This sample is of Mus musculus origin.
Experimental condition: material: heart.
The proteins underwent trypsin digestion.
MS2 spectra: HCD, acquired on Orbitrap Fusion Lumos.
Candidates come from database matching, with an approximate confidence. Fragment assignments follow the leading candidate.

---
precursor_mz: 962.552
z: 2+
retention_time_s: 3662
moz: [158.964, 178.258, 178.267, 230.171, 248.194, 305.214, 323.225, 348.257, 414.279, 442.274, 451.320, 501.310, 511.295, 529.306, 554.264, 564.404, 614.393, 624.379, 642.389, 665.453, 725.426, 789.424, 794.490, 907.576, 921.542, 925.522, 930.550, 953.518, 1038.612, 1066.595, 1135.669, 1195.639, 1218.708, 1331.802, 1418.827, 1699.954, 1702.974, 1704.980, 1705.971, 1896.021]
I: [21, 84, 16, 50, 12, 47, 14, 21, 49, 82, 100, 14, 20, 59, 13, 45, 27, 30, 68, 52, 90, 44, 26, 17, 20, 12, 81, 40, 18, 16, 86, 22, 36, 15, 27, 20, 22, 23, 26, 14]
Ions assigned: y1 +K[+304.2071] 451.320, y2 +L 564.404, y3 +T 665.453, y4 +E 794.490, y5 +L 907.576, y6 +M 1038.612, y7 +P 1135.669, b1 +[+304.2071]-H 442.274, b2 +S 529.306, b3 +L 642.389, b4 +M[+15.9949] 789.424, y8-64 1218.708, y10-64 1418.827, b2-18 511.295, b3-18 624.379, b4-64 725.426, b6-64 953.518, b8-64 1195.639, a1 414.279, a2 501.310, a3 614.393, precursor-64^2 930.550, whole tag 305.214
Rank 1: [+304.2071]-HSLM[+15.9949]PMLETLK[+304.2071]
Estimated probability: 99%
PTMs: a TMTpro tag on the N-terminus, oxidation on M4 and a TMTpro tag on K11; Calculated monoisotopic mass: 1923.0819 Da; Explained intensity: 73%; Backbone bonds with an ion: 10 of 10; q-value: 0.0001; From protein: Apolipoprotein A-I (Apoa1, Q00623); Position in protein: 237-247; Precursor neutral mass: 1923.089 Da